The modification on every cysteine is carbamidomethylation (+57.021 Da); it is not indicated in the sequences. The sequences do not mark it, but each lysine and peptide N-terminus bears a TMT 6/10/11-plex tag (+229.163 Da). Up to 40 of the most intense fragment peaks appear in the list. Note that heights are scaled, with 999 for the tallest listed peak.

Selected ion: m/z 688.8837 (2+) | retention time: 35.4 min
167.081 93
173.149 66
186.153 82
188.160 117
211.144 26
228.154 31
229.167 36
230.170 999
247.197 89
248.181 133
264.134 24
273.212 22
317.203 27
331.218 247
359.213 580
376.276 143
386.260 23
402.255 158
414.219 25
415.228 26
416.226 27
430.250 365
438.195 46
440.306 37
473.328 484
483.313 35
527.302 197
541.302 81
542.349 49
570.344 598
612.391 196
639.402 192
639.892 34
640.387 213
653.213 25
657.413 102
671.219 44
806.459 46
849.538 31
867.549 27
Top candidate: EAPLPS(+79.97)PK (99%)
Modifications: phosphorylation on S6; Theoretical neutral mass: 1375.7518 Da; Precursor mass error: +0.8 ppm; Cleavages seen: 6 of 7; Source protein: Neuroblast differentiation-associated protein AHNAK (AHNAK, Q09666); Protein's organism: Homo sapiens; Peptide ends: one end was not made by the enzyme; Order not shown by the fragments: P5-S6
Explained peaks: 230.170 = intact tag, 359.213 = b1, 473.328 = y2, 430.250 = b2, 331.218 = a1, 640.387 = b4, 527.302 = b3, 612.391 = a4, 639.402 = y4-H3PO4, 402.255 = a2, 376.276 = y1, 542.349 = y3-H3PO4, 806.459 = b6-H3PO4, 639.892 = parent-H3PO4++, 849.538 = y6-H3PO4, 211.144 = internal-PL

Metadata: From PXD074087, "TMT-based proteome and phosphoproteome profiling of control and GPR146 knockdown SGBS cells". The sample was prepared from Homo sapiens. Sample conditions: strain: SGBS; material: preadipocyte cells; extract: TiO2-enriched phosphopeptides; multiplexed conditions: control and GPR146 knockdown, 3 replicates each. The digest was prepared with trypsin. These are HCD spectra acquired on Orbitrap Fusion Lumos.